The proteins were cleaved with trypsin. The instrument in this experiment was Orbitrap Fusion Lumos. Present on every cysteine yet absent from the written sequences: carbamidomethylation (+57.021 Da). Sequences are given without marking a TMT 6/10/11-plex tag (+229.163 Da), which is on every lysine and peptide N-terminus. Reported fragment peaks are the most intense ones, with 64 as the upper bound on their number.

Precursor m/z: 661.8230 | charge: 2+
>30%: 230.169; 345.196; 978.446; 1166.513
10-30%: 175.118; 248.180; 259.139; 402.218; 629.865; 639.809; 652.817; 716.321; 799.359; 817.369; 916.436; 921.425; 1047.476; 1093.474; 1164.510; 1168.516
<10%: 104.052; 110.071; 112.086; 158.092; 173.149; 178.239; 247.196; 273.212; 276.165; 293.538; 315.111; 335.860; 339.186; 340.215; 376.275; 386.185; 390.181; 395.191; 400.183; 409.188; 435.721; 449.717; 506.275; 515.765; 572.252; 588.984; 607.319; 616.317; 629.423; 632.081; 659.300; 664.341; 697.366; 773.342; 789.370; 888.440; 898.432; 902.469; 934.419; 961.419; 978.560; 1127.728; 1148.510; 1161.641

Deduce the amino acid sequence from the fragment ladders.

The 2+ precursor at m/z 661.8230 corresponds to a neutral mass of 1321.631 Da.

We read the y series from the C-terminus, starting from water plus a proton (19.018):
y1 175.118: +156.100 = R
y2 276.165: +101.047 = T
y4 506.275: +230.110 = possibly E + T, or M + V (order not shown)
y5 607.319: +101.044 = T
y6 664.341: +57.022 = G
y8 921.425: +257.084 = possibly C(+57.02) + P, or E + Q (order not shown)
y9 978.446: +57.021 = G
The last y ion falls 344.19 short of MH+, which corresponds to D with the terminal +229.16

The b ions, taken from the N-terminus, build up from a proton (1.007):
b1 345.196: +344.189 = D with the terminal +229.16
b2 402.218: +57.022 = G
b4 659.300: +257.082 = possibly C(+57.02) + P, or E + Q (order not shown)
b5 716.321: +57.021 = G
b6 817.369: +101.048 = T
b7 916.436: +99.067 = V
b8 1047.476: +131.040 = M
Remainder from the last b ion to MH+ minus water: 257.15 = possibly R + T (order not shown)

These singly charged ions give only part of the sequence: DG{257.082}GTVMTR.

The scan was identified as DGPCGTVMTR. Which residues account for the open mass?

Gap 257.082 -> PC(+57.02) (257.083)
Its calculated mass is 1321.632 Da, and the precursor gives 1321.631.

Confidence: confident, 99%
Explained peaks: 175.118: y1 +R; 276.165: y2 +T; 506.275: y4 +VM; 607.319: y5 +T; 664.341: y6 +G; 921.425: y8 +PC; 978.446: y9 +G; 345.196: b1 +D; 402.218: b2 +G; 659.300: b4 +PC; 716.321: b5 +G; 817.369: b6 +T; 916.436: b7 +V; 1047.476: b8 +M; 158.092: y1-NH3; 259.139: y2-NH3; 390.181: y3-NH3; 961.419: y9-NH3; 799.359: b6-H2O; 898.432: b7-H2O; 789.370: a6; 888.440: a7; 652.817: prec-H2O(2+); 315.111: int(GPC); 104.052: imm. M; 112.086: imm. R-NH3; 230.169: intact tag